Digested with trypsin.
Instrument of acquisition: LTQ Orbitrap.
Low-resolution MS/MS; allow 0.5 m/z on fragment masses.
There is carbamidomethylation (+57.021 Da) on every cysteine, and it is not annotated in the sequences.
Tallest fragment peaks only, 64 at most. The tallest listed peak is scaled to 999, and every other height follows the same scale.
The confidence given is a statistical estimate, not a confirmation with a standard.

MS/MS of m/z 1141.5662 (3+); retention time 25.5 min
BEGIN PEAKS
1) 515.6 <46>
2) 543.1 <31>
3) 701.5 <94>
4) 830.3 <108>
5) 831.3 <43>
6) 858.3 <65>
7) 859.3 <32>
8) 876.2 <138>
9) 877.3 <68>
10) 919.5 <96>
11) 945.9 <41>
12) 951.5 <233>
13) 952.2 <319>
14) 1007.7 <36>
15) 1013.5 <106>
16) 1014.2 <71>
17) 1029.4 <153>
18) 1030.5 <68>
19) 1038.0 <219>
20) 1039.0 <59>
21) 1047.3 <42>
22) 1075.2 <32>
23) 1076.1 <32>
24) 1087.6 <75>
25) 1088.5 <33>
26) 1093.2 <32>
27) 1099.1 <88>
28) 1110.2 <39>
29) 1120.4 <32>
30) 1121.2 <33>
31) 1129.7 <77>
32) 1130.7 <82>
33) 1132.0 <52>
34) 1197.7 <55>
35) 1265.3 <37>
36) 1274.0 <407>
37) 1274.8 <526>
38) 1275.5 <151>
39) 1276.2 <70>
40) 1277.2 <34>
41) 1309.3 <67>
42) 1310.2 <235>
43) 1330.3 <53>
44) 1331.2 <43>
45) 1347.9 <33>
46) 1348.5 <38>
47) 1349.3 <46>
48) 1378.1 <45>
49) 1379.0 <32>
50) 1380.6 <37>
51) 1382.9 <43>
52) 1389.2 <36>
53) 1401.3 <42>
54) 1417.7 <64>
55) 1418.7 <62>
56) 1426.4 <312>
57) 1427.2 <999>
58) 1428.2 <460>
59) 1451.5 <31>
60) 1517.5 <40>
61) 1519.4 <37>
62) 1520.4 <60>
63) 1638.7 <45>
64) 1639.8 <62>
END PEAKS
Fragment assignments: {"y8": 830.3, "y10 +AK": 1029.4, "y13(2+) +AWD": 701.5, "y20(2+)": 1087.6, "y23(2+) +PFE": 1274.0, "y25(2+) +HA": 1378.1, "y26(2+) +P": 1427.2, "y26(3+)": 951.5, "y27(3+) +W": 1013.5, "b8": 876.2, "b10 +PF": 1120.4, "b12 +EV": 1348.5, "b21(2+)": 1197.7, "b8-H2O": 858.3, "y19(2+) or b19-H2O(2+)": 1038.0, "y8 isotope": 831.3, "b8-H2O isotope": 859.3, "b8 isotope": 877.3, "y10 isotope": 1030.5}
Interpretation: EALAWPHAPFEVPQAVYDAWDAKGQGQALEK, probability 0.99
Modified residues: none; Molecular formula: C158H228N40O46; Theoretical neutral mass: 3421.6731 Da; Share of listed intensity explained: 43%; Bonds covered: 10 of 30; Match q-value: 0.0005; Protein: Transketolase (Rpic_2989, B2UCA7); Location: 284-314; Measured neutral mass: 3421.677 Da